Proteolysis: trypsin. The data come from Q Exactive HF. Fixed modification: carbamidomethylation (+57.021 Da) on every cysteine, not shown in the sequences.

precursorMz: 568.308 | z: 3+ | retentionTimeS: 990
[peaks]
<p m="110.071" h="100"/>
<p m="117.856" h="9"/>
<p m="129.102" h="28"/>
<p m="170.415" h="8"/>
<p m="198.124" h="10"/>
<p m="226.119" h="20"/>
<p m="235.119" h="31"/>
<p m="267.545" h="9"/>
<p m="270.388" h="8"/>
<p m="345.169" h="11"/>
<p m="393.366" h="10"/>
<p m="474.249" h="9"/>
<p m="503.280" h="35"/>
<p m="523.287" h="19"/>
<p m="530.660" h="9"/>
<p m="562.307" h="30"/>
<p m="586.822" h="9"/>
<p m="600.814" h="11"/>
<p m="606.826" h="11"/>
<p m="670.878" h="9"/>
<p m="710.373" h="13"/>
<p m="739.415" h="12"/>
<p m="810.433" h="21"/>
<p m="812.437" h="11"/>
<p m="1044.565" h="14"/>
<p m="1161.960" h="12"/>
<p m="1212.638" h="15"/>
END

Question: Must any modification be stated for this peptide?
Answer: No, none.

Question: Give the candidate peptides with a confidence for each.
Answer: HPQKPAPHAVHPTGTK 99%

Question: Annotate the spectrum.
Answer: immonium H (110.07); y5 (503.28); b2 (235.12); precursor-H2O 3+ (562.31); y1-H2O (129.10); y8 (810.43); int PQ (226.12); b10-H2O 2+ (523.29); y12 (1212.64); y10 (1044.57); y7 (739.42); b3-H2O (345.17); y12 2+ (606.83); b11 2+ (600.81); int PQ-CO (198.12); y13 2+ (670.88); y9 2+ (474.25)

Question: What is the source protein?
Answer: Solute carrier family 66 member 2 (SLC66A2, Q8N2U9), residues 254 to 269.

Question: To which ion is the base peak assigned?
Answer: The ion immonium H gives the peak at m/z 110.071; it corresponds to the immonium ion of histidine.

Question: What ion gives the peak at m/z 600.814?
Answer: What appears at m/z 600.814 is b11 2+, namely the first 11 residues (HPQKPAPHAVH), charge 2+.